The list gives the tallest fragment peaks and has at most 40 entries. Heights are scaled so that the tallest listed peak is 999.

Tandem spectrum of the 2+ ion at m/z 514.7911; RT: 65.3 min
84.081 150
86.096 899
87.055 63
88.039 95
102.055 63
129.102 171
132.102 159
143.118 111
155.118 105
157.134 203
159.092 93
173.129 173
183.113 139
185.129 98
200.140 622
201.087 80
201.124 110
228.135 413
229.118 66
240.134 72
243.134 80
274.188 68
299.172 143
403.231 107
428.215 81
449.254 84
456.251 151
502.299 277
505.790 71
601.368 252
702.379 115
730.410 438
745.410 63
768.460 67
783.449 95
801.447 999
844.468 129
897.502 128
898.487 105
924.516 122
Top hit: NLAEVVERV
ID confidence: 99%
Modified residues: none
Theoretical neutral mass: 1027.5662 Da
Matched intensity: 73%
Bond coverage: 7 of 8
Protein match: F-box only protein 22 (FBXO22, Q8NEZ5)
Position in protein: 25-33
Taxon: Homo sapiens
Neutral mass: 1027.568 Da
Stretches of unproven order: N1-L2
Fragment assignments: 274.19: y2, 403.23: y3, 502.30: y4, 601.37: y5, 730.41: y6, 801.45: y7, 228.14: b2, 299.17: b3, 428.22: b4, 456.25: b8²⁺, 897.50: y8-NH3, 449.25: y8-NH3²⁺, 87.06: a1, 200.14: a2, 505.79: parent-H2O²⁺, 157.13: internal LA-CO, 185.13: internal LA, 201.09: internal AE, 201.12: internal EV-CO, 229.12: internal EV, 86.10: immonium L/I, 102.06: immonium E

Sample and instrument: The origin of the sample is Homo sapiens. Digestion enzyme: none used. Precursors were fragmented using HCD; instrument: Orbitrap Fusion.